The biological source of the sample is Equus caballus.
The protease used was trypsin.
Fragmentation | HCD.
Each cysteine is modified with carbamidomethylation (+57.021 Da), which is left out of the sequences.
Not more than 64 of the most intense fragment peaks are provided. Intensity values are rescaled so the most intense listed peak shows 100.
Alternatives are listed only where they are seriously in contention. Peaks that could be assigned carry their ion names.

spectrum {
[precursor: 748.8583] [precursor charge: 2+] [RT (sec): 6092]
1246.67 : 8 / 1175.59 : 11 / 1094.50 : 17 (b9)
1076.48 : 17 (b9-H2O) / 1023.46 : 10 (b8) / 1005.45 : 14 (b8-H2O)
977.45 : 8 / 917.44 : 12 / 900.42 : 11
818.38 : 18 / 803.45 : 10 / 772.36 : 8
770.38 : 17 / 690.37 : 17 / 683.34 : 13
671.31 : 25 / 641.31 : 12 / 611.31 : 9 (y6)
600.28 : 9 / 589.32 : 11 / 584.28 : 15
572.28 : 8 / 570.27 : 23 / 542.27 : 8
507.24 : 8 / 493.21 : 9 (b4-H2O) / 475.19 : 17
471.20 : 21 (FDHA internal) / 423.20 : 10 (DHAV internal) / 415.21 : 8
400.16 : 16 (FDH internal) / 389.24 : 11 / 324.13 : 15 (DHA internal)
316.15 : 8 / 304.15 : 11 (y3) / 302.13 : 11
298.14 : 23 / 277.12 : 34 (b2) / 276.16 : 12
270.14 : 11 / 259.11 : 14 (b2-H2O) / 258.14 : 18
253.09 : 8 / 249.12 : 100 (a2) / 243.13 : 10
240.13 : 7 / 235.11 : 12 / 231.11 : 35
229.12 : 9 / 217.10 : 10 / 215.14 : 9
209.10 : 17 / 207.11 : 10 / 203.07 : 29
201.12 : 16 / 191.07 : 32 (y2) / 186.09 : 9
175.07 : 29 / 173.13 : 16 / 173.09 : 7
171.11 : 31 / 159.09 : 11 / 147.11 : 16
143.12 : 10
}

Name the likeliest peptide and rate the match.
{"EFFSLFDHAVLGD": "99%"}